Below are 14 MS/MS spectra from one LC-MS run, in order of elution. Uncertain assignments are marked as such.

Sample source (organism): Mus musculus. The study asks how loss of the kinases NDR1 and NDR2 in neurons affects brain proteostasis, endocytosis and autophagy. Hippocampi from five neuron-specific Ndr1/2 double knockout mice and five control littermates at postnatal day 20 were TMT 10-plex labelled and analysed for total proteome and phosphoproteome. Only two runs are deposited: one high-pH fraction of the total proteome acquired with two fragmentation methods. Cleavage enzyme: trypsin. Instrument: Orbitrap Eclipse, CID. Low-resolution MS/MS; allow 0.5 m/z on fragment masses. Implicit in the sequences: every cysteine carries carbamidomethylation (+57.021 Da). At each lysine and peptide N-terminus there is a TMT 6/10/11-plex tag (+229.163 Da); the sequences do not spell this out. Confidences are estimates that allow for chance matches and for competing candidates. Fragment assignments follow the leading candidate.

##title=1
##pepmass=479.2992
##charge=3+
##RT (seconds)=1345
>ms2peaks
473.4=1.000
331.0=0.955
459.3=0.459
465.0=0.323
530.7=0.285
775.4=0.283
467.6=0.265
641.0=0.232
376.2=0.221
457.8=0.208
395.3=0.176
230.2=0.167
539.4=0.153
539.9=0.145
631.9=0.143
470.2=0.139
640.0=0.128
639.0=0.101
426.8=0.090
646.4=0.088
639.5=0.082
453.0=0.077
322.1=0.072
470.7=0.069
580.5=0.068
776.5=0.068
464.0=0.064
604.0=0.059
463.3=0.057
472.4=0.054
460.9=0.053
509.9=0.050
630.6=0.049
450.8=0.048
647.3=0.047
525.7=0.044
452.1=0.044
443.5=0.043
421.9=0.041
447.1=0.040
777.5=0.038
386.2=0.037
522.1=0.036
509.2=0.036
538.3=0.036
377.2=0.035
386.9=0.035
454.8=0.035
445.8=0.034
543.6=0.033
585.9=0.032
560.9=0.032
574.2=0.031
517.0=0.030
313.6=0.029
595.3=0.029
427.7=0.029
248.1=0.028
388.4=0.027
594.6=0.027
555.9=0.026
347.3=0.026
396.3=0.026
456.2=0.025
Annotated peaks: y3^2+ (331.0) | y1 (376.2) | y1 isotope (377.2) | b1 (386.2) | parent-18^3+ (473.4) | b6^2+ (530.7) | b3 (646.4) | b3 isotope (647.3) | b4 (775.4) | b4 isotope (776.5)
Interpretation: RFLEERK
How sure: 30%
Other possibilities: none

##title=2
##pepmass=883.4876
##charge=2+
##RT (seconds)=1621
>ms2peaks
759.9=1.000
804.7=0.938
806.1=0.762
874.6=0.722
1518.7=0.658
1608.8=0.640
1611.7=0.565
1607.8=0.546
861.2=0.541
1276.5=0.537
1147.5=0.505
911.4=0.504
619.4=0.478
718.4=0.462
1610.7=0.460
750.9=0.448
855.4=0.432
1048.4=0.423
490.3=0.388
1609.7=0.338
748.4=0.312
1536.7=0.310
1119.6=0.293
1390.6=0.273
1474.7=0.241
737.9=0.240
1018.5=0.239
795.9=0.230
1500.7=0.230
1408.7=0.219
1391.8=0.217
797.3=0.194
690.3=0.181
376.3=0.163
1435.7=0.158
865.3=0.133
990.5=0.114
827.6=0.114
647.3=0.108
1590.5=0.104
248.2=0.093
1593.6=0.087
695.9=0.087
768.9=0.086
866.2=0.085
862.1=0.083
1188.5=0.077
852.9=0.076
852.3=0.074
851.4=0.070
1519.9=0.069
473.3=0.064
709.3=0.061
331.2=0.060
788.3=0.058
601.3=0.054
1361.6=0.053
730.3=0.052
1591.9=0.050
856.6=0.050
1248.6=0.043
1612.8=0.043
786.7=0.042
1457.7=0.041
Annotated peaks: -
Interpretation: unknown

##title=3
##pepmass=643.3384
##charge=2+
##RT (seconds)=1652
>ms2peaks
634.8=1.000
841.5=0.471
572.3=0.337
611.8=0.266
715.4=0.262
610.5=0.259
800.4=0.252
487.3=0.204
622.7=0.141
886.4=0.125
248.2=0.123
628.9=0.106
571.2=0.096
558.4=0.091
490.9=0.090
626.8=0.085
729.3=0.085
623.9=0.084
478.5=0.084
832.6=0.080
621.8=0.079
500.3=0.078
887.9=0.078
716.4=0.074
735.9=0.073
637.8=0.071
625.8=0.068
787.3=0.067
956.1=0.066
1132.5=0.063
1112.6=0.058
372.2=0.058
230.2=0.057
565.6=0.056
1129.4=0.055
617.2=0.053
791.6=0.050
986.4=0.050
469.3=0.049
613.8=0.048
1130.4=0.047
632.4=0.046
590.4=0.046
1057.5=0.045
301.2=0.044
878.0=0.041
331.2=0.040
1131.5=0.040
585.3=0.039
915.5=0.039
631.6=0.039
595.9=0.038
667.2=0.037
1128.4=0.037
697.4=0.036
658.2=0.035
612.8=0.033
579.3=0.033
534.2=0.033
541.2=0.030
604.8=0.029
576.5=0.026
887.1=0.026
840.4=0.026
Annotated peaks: -
Interpretation: unidentified

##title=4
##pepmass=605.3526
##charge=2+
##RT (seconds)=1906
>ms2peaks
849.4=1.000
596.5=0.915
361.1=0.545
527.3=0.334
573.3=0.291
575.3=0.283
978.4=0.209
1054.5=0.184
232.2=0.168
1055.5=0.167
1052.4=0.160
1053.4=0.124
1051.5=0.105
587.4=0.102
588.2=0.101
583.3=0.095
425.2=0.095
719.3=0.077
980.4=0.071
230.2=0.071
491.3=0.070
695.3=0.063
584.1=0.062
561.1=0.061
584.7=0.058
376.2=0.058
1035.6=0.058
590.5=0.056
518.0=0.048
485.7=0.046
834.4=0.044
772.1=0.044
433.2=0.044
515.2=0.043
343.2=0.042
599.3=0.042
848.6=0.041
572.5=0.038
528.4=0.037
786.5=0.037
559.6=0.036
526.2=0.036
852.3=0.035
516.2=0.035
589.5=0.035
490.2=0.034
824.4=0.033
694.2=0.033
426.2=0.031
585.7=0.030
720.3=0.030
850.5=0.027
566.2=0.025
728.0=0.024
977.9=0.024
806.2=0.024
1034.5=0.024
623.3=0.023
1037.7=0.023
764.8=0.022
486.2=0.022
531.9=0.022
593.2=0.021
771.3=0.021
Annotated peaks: -
Interpretation: unidentified

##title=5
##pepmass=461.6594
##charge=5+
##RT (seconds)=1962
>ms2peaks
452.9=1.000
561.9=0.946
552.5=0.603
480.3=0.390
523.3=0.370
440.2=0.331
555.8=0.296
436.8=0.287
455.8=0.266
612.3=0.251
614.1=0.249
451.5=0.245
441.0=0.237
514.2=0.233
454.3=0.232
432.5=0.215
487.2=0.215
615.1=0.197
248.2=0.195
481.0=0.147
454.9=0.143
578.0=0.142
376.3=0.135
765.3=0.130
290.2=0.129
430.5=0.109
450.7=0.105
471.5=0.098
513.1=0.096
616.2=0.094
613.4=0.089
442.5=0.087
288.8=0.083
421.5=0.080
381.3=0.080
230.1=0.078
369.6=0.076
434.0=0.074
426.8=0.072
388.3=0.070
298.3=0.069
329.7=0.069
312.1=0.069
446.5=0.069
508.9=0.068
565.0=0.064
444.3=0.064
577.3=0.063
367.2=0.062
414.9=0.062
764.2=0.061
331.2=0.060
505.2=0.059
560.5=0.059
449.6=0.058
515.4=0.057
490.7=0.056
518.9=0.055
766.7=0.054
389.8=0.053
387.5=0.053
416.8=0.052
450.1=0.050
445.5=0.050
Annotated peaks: -
Interpretation: unassigned

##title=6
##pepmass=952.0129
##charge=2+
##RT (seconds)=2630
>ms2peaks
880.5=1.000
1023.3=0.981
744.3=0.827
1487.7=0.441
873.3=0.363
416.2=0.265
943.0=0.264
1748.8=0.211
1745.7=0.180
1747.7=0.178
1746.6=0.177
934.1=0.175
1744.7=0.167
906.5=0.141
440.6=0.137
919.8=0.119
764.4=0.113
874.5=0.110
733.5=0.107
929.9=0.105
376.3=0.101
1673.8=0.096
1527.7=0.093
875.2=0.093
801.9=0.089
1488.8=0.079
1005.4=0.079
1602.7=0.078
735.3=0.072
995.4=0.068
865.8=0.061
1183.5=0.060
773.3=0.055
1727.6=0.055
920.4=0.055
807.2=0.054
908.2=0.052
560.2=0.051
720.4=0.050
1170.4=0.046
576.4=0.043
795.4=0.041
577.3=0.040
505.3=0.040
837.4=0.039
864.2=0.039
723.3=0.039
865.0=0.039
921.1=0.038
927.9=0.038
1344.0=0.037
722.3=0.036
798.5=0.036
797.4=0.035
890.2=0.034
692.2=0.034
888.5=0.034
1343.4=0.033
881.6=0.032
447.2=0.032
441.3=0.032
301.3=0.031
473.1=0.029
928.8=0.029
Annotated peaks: -
Interpretation: no reliable match

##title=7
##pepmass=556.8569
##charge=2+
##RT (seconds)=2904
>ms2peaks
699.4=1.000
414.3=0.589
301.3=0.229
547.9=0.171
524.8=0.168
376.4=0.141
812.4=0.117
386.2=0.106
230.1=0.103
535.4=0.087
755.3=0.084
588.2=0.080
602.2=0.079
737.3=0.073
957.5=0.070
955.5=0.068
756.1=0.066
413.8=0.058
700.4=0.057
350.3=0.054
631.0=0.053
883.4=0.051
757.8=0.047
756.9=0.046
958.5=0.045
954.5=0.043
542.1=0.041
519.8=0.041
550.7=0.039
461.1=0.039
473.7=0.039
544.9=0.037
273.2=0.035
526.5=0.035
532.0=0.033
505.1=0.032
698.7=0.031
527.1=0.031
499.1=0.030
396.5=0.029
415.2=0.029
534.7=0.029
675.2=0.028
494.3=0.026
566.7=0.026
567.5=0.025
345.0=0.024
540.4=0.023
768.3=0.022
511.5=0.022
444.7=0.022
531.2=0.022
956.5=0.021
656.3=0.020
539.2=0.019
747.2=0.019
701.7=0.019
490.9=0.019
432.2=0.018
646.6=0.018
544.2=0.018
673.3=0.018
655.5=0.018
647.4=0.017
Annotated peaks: -
Interpretation: unidentified

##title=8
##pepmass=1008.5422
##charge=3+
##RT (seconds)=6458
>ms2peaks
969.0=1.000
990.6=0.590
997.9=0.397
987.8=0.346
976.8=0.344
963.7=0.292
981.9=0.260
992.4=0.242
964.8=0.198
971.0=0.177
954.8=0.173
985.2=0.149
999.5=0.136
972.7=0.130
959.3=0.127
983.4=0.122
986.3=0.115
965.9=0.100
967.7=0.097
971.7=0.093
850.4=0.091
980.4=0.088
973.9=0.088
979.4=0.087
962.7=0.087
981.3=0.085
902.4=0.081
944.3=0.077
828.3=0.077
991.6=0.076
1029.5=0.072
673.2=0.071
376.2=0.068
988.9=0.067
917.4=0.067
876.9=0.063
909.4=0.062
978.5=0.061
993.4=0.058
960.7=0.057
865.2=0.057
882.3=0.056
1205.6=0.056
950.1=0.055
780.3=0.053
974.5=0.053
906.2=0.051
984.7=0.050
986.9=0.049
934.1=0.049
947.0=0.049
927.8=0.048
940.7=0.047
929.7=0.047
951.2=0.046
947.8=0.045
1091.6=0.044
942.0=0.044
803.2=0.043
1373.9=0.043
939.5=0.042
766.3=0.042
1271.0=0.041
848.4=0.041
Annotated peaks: -
Interpretation: no peptide assigned

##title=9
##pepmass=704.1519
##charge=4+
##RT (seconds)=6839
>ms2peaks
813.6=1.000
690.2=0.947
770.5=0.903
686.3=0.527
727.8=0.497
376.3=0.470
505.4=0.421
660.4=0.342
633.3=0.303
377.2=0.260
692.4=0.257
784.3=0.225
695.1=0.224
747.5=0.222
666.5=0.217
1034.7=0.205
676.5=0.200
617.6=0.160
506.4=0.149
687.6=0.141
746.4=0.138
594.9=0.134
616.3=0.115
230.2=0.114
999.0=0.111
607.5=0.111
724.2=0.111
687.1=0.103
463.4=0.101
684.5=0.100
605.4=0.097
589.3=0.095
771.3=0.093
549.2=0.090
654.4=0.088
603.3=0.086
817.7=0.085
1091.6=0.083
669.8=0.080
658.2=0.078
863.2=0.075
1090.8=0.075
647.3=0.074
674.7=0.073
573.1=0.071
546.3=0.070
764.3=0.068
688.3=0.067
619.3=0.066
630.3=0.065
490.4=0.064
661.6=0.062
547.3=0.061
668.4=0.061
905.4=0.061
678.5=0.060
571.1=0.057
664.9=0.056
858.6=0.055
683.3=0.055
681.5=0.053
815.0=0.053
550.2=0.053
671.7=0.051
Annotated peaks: y1 (376.3) | y2 (505.4) | y2 isotope (506.4) | b14^3+ (594.9) | y3-17 (616.3) | y3 (633.3) | b16^3+ (666.5) | b17^3+ (690.2) | b18^3+ (727.8) | y4 (746.4) | b19^3+ (770.5) | b4 (784.3) | b20^3+ (813.6) | b16^2+ (999.0) | b17^2+ (1034.7) | b18^2+ (1091.6)
Interpretation: RRLEGQVEALSLEASQALQEK
How sure: 85%
Other possibilities: none
Protein match: Golgin subfamily A member 3 (Golga3, P55937) | Protein positions: 411-431 | Order not fixed by the main ion series: R1-E4, G5-A14, S15-Q16

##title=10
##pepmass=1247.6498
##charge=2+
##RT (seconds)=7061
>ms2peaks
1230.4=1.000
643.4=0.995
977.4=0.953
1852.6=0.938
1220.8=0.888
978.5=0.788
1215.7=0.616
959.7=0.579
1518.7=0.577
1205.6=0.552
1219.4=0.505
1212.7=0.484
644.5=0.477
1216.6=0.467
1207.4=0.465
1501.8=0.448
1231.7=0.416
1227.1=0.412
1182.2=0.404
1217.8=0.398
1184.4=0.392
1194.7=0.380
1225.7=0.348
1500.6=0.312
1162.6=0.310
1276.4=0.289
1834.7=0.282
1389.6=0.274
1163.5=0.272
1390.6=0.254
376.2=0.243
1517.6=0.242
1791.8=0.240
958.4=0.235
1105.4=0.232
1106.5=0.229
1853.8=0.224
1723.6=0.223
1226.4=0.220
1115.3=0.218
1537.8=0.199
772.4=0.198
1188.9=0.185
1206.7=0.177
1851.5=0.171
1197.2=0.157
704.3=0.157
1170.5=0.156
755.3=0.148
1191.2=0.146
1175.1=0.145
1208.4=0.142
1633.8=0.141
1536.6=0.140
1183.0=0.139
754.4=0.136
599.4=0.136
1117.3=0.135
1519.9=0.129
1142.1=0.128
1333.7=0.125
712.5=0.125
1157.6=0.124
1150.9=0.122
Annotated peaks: -
Interpretation: no reliable match

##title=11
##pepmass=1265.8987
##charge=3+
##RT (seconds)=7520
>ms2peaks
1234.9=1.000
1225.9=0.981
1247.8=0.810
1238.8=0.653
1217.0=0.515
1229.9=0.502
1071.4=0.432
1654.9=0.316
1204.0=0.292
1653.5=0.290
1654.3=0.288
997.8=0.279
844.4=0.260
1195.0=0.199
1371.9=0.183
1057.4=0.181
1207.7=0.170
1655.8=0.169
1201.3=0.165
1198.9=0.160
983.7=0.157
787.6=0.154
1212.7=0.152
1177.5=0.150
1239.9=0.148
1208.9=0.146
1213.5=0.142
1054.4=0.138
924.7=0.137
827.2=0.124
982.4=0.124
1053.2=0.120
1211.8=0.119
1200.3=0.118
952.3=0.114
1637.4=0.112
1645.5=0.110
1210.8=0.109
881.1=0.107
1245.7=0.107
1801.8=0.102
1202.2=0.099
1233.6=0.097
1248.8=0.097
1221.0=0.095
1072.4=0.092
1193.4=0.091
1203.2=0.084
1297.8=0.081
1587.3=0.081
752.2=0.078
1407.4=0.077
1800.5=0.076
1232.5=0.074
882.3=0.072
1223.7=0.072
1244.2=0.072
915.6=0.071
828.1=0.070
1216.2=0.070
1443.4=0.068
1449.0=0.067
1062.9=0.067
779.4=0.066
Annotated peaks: -
Interpretation: none found

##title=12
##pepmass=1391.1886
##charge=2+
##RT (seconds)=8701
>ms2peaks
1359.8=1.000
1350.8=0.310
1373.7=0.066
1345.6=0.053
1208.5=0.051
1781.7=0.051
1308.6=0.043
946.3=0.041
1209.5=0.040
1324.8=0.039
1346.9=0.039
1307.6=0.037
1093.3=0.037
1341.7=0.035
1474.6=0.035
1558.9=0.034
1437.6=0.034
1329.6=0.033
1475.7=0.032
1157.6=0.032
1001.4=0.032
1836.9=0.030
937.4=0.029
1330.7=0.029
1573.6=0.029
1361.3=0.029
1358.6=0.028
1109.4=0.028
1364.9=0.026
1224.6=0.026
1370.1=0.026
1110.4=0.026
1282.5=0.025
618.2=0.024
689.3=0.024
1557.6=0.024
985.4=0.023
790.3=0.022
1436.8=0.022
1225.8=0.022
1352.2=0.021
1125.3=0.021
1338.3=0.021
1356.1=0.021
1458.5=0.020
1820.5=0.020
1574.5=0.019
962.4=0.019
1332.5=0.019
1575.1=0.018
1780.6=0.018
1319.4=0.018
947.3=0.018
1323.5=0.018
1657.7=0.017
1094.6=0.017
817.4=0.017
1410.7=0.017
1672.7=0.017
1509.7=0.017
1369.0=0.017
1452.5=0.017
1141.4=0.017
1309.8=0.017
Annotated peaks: -
Interpretation: unassigned

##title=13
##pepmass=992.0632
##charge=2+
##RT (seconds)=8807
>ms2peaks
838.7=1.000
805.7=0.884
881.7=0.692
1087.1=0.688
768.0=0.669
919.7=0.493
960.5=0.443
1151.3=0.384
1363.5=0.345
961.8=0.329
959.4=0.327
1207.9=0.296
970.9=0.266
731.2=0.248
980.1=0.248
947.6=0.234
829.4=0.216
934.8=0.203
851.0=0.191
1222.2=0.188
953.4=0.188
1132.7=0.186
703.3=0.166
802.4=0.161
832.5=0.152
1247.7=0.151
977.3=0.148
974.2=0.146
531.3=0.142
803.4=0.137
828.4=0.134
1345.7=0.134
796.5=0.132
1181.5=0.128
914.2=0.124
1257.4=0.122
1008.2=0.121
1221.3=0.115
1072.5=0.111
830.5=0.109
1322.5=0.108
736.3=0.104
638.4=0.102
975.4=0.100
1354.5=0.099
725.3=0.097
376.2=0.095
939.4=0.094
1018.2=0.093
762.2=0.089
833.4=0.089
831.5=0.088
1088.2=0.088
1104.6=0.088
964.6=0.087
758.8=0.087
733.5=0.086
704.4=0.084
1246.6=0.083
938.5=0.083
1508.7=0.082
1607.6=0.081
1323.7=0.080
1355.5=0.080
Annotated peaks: -
Interpretation: unassigned

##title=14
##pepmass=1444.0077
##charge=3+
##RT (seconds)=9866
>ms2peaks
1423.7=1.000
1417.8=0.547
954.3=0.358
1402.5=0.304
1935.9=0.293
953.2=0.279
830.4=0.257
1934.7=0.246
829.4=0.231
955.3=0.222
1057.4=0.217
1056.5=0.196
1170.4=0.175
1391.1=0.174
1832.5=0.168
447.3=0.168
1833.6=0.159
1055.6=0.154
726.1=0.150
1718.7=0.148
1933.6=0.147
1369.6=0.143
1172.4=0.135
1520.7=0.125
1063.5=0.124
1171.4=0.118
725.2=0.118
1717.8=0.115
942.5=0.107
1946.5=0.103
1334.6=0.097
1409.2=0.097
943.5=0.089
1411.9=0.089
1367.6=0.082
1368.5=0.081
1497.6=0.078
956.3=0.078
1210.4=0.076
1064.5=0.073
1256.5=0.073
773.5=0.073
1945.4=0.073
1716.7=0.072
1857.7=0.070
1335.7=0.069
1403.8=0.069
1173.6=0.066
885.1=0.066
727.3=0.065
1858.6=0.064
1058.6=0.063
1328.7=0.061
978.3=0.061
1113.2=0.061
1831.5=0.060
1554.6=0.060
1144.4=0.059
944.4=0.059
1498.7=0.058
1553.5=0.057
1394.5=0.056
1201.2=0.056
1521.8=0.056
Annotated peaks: -
Interpretation: no peptide assigned